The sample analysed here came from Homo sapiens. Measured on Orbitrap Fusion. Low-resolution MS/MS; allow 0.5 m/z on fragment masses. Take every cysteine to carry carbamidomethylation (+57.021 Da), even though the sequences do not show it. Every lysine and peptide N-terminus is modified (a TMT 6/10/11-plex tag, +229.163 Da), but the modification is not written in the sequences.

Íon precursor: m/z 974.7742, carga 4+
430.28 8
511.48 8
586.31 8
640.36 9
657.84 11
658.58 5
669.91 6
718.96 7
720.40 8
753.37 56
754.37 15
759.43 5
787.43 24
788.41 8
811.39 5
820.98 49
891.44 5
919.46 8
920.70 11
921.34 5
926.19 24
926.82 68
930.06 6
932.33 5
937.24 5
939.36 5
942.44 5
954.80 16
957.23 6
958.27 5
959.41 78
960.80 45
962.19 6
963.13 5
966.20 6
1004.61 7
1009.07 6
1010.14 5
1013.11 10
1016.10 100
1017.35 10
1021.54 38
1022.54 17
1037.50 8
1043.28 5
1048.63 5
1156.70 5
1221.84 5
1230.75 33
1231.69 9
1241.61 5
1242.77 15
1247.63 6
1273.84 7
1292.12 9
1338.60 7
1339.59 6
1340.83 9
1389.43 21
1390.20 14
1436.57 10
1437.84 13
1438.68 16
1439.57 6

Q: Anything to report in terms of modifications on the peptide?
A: Yes, this peptide has phosphorylation on S25.

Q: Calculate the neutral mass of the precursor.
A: That works out to 3895.068 Da: (m/z − 1.00728) × 4.

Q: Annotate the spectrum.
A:
- b25-H3PO4+++, 1016.10
- y25+++, 959.41
- y24+++ or y25-H3PO4+++, 926.82
- y7, 753.37
- b19+++, 820.98
- b23+++, 960.80
- b7, 1021.54
- b19++, 1230.75
- b5, 787.43
- y25-H3PO4++ or y24++, 1389.43
- b7 13C, 1022.54
- y25++, 1438.68
- y7 13C, 754.37
- y22-H3PO4++ or y11, 1242.77
- b10++, 657.84
- y13, 1436.57
- y22++ or y23-H3PO4++, 1292.12
- y24-H3PO4++, 1340.83
- b4, 640.36
- b2, 430.28
- b7++, 511.48
- y9-H3PO4, 919.46
- b5 13C, 788.41
- y13-H3PO4, 1338.60
- y13++, 718.96
- y13-H3PO4++, 669.91
- y12-H3PO4, 1241.61

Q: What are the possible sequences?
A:
1. TVPLFPHPPVPSLSTSESKPPPQPS(+79.97)PPTSPVR [0.90]
2. TVPLFPHPPVPSLSTSESKPPPQPSPPTS(+79.97)PVR [0.05]
Too few site-determining ions to place the modification firmly.

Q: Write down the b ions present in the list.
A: b2, b4, b5, b7, b10, b19 and b23.